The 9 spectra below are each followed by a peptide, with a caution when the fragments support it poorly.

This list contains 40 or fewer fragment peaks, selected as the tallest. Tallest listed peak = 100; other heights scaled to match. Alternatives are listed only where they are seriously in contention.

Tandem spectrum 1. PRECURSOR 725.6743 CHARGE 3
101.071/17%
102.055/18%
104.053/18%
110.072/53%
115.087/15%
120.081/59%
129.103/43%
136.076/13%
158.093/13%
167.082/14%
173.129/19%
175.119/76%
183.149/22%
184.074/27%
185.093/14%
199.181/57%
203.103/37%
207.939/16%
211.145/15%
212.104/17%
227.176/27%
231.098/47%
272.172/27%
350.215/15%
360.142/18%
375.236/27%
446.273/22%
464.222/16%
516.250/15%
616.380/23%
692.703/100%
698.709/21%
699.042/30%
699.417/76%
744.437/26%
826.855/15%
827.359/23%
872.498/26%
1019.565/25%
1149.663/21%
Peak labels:
ion	m/z
M immonium	104.05
y1-NH3	158.09
y1	175.12
y6^2+	350.22
y3	375.24
y6	699.42
Interpretation: RSMLGMSM[Oxidation]ANT[Phospho]SLPNISLR (0.25); RSMLGM[Oxidation]SMANT[Phospho]SLPNISLR (0.15); RSM[Oxidation]LGMS[Phospho]MANTSLPNISLR (0.10); RSM[Oxidation]LGMSMANTS[Phospho]LPNISLR (0.05); other (0.45)

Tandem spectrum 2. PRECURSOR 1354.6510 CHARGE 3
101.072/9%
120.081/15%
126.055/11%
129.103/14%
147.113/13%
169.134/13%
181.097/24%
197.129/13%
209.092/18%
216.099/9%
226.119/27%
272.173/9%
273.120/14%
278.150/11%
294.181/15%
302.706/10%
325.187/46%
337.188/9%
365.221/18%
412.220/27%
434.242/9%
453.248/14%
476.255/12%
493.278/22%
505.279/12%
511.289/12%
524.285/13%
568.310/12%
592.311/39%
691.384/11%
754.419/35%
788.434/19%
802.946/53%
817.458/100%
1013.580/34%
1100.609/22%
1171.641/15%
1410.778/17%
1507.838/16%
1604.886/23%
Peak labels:
ion	m/z
Q immonium	101.07
F immonium	120.08
y1-H2O	129.10
y1	147.11
int VP-CO	169.13
int VP	197.13
int QS	216.10
int PQ	226.12
int SGQ	273.12
y2	294.18
int PVQ	325.19
int PPAA	337.19
y3	365.22
int PSLN	412.22
int PPPAA	434.24
int PQVQ	453.25
y4-NH3	476.26
y4	493.28
int PPPAAA	505.28
int PSLNV	511.29
int PQVQA	524.29
y15^2+	754.42
y16^2+	802.95
y7	817.46
y9	1013.58
y10	1100.61
y11	1171.64
y14	1410.78
y15	1507.84
y16	1604.89
Interpretation: SMSGQSFDDVFGPSLNVPVQS[Phospho]PTPPPAAASPVPQVQAFK (0.45); SMSGQS[Phospho]FDDVFGPSLNVPVQSPTPPPAAASPVPQVQAFK (0.15); SMS[Phospho]GQSFDDVFGPSLNVPVQSPTPPPAAASPVPQVQAFK (0.10); S[Phospho]MSGQSFDDVFGPSLNVPVQSPTPPPAAASPVPQVQAFK (0.05); other (0.25)

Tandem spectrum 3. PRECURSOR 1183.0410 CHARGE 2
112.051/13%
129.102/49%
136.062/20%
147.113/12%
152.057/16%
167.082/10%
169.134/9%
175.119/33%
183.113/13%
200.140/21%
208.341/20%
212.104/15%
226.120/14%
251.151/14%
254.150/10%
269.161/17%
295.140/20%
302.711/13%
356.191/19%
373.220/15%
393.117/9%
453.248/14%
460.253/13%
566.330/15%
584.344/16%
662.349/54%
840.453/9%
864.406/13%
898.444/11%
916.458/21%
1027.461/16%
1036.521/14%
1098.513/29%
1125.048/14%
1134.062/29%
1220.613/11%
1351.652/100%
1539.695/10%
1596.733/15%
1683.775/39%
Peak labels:
ion	m/z
y1	175.12
b2-NH3	183.11
b2	200.14
int PGV	254.15
b3-H3PO4	269.16
y3-NH3	356.19
y3	373.22
y4	460.25
b6-H3PO4	584.34
y6	662.35
y8	864.41
b10-H3PO4	916.46
y9	1027.46
y10	1098.51
p-H3PO4^2+	1134.06
y13	1351.65
y16	1596.73
y17	1683.78
Interpretation: KAS[Phospho]TTISGGMPGVAYSDTTSPTR (0.75); KAST[Phospho]TISGGMPGVAYSDTTSPTR (0.15); KASTT[Phospho]ISGGMPGVAYSDTTSPTR (0.05)

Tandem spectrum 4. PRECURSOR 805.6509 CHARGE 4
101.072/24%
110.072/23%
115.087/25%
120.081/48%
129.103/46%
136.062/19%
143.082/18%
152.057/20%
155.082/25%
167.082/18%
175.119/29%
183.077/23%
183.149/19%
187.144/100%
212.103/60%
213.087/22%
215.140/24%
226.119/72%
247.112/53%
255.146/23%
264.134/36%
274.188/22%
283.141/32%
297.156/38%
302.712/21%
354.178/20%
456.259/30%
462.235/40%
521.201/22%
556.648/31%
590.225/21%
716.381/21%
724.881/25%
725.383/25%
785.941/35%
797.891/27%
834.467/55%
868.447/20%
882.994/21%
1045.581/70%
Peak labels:
ion	m/z
F immonium	120.08
y1	175.12
a2	187.14
int GPG	212.10
b2	215.14
y5-H2O^2+	255.15
y4	456.26
y17^3+	556.65
y16^2+	785.94
y17^2+	834.47
y18^2+	882.99
y11	1045.58
Interpretation: TLGNGTFNPDLGTS[Phospho]PPPVSNKPGPGPIAPPSR (0.40); TLGNGT[Phospho]FNPDLGTSPPPVSNKPGPGPIAPPSR (0.10); TLGNGTFNPDLGT[Phospho]SPPPVSNKPGPGPIAPPSR (0.10); other (0.40)

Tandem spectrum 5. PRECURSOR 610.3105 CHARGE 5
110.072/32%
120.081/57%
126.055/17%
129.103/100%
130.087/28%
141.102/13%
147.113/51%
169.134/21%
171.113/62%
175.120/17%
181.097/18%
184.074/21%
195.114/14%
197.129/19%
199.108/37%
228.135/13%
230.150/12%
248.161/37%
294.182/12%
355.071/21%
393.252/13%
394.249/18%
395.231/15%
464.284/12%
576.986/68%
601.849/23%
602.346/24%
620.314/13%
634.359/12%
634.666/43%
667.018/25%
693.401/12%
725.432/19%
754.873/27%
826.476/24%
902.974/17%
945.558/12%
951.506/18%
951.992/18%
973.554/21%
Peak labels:
ion	m/z
H immonium	110.07
y1-H2O	129.10
y1-NH3	130.09
y1	147.11
a2	171.11
b2-H2O	181.10
b2	199.11
int PPV	294.18
int PPVV	393.25
b4	395.23
int PPVVA	464.28
y12-H3PO4^2+	620.31
b7-H2O	634.36
y15-H3PO4^2+	754.87
y18-H3PO4^2+	902.97
b10	951.51
Interpretation: TPPVVASTPTPPPAKPTAPS[Phospho]HGRTESTTGK (0.20); TPPVVASTPTPPPAKPTAPSHGRTES[Phospho]TTGK (0.15); TPPVVASTPTPPPAKPTAPSHGRTEST[Phospho]TGK (0.10); TPPVVASTPTPPPAKPTAPSHGRT[Phospho]ESTTGK (0.05); other (0.50)

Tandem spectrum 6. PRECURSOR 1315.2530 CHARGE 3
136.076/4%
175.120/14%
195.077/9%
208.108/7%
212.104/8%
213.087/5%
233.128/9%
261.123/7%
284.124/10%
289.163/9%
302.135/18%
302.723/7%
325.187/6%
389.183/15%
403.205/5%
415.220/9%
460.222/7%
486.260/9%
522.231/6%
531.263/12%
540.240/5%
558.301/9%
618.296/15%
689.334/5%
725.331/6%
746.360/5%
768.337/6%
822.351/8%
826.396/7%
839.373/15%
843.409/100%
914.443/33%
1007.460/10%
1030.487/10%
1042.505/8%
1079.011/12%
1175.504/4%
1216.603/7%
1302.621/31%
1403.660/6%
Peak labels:
ion	m/z
Y immonium	136.08
y1	175.12
b2-NH3	195.08
b2	212.10
int PY-CO	233.13
int PY	261.12
y2	289.16
int PLN	325.19
int PYQ	389.18
y3	403.21
int PYQA	460.22
b6-H2O	522.23
y5	531.26
b6	540.24
y6	618.30
y7	689.33
y8	746.36
b8	768.34
b9-NH3	822.35
b9	839.37
y9	843.41
y10	914.44
b11	1007.46
y20^2+	1030.49
y11	1042.51
y21^2+	1079.01
y13	1302.62
y14	1403.66
Interpretation: NPSGPSPMAPAPLNTTSS[Phospho]PPPGNQYTPYQAPGASGANNR (0.50); NPSGPSPMAPAPLNTTS[Phospho]SPPPGNQYTPYQAPGASGANNR (0.15); NPSGPSPMAPAPLNT[Phospho]TSSPPPGNQYTPYQAPGASGANNR (0.10); NPSGPSPMAPAPLNTT[Phospho]SSPPPGNQYTPYQAPGASGANNR (0.10)

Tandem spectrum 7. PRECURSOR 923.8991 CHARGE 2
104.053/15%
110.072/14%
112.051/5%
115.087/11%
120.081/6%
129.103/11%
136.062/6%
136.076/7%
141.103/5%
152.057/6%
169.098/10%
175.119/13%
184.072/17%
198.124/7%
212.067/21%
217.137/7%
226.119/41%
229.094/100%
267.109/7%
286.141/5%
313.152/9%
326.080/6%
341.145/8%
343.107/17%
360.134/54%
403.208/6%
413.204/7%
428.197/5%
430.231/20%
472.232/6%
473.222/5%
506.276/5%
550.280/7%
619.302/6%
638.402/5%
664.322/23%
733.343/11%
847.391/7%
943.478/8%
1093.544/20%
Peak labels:
ion	m/z
M immonium	104.05
H immonium	110.07
F immonium	120.08
int PA-CO	141.10
int PA	169.10
int PQ-CO	198.12
b2-NH3	212.07
int PQ	226.12
b2	229.09
int PQS	313.15
b3-NH3	343.11
b3	360.13
int PPAH	403.21
y4-NH3	413.20
y4	430.23
b4	473.22
int PPAHF	550.28
int PPAHFN	664.32
y10	1093.54
Interpretation: NNMLNS[Phospho]PPAHFNPQSV (0.90)

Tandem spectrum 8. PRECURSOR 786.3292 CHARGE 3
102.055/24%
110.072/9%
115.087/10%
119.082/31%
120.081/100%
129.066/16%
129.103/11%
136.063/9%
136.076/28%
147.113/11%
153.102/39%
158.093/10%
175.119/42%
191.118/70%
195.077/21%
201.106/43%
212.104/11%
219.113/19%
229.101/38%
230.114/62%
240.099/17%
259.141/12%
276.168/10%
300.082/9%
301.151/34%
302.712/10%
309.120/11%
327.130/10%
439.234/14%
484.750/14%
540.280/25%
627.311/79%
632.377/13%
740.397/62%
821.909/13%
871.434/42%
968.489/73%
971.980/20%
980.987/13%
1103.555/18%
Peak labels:
ion	m/z
E immonium	102.06
Y immonium	136.08
y1-NH3	158.09
y1	175.12
int PM-CO	201.11
b2-H2O	212.10
int PM	229.10
b2	230.11
y2-NH3	259.14
y2	276.17
b3	301.15
y3	439.23
y8^2+	484.75
y4	540.28
y5	627.31
y6	740.40
y7	871.43
y8	968.49
Interpretation: TQAYNGEVS[Phospho]DDEPMLSTYTR (0.90); TQAY[Phospho]NGEVSDDEPMLSTYTR (0.05)

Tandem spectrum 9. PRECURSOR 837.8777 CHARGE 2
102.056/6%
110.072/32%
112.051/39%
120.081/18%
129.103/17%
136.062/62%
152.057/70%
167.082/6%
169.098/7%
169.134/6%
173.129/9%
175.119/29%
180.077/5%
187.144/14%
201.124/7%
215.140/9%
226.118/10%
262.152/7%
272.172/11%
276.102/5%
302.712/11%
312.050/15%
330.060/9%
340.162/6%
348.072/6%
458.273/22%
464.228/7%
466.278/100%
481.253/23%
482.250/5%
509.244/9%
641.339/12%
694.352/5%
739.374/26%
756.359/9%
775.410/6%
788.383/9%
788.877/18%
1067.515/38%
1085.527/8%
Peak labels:
ion	m/z
y1	175.12
a2	187.14
b2	215.14
y2	272.17
int AGM[Oxidation]	276.10
y4	466.28
y7	775.41
Interpretation: TLAGM[Oxidation]VS[Phospho]GSPPDPPPR (0.45); TLAGM[Oxidation]VSGS[Phospho]PPDPPPR (0.40)

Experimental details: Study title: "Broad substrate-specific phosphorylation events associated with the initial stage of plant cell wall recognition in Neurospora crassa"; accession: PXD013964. Sample organism: Neurospora crassa. Digestion enzyme: trypsin. The measurements were made on Q Exactive.